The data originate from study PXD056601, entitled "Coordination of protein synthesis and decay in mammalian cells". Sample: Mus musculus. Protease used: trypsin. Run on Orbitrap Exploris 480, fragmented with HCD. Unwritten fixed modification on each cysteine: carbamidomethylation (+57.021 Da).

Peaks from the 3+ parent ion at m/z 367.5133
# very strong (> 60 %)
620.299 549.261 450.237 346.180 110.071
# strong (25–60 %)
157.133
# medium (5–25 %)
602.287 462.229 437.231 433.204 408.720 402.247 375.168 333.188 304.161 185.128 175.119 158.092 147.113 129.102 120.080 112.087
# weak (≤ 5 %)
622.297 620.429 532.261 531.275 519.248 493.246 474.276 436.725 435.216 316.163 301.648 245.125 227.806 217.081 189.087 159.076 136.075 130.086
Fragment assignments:
| m/z | ion |
|---|---|
| 175.119 | y1+ +R |
| 402.247 | y3+ +NL |
| 408.720 | y6++ +REE |
| 158.092 | y1-NH3+ |
| 346.180 | prec-CH4SO+++ |
| 110.071 | Imm-H |
| 112.087 | Imm-R-NH3 |
Possible sequences:
  HM[Oxidation]REENLR (0.90)
Formula: C43H73N17O15S | Calculated mass: 1099.5193 Da | Error: -1.1 ppm | Matched intensity: 26% | Residues the ladder does not order: H1-M2, R3-E5, N6-L7